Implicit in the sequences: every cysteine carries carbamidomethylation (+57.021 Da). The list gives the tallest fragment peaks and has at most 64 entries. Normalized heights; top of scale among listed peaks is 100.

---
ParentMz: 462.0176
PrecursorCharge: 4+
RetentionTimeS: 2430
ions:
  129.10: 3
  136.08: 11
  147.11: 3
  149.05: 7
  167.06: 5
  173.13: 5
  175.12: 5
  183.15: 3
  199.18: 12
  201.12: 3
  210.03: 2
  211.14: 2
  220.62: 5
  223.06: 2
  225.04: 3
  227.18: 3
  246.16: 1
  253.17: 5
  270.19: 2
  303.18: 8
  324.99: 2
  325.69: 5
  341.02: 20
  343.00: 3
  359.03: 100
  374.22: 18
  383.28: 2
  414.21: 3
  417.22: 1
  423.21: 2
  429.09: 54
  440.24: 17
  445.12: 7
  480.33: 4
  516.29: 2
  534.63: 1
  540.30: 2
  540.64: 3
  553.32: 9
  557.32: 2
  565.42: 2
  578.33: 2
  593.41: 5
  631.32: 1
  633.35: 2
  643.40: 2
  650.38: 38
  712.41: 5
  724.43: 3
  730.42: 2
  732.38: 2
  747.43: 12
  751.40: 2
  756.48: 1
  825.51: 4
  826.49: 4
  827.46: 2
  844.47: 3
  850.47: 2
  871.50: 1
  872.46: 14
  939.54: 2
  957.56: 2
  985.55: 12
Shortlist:
- ILIRPLYS[Formyl]NPPIHGAR (prob. 80%)
Ion assignments: y1 175.12, y2 246.16, y3 303.18, y4 440.24, y4++ 220.62, y5 553.32, y6 650.38, y6++ 325.69, y7 747.43, y7++ 374.22, y14+++ 540.30, b2 227.18, b5 593.41, y4-NH3 423.21, y6-NH3 633.35, b15-NH3++ 827.46, a2 199.18, a5 565.42, internal-LIR 383.28, internal-LIRP 480.33, imm(Y) 136.08, y14+++ isotope 540.64

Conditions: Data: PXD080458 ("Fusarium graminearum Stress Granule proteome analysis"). The material is from Fusarium graminearum. Recorded for this sample: extract: stress granule-enriched fraction. The protein sample was treated with trypsin for digestion. For these measurements the instrument was Q Exactive.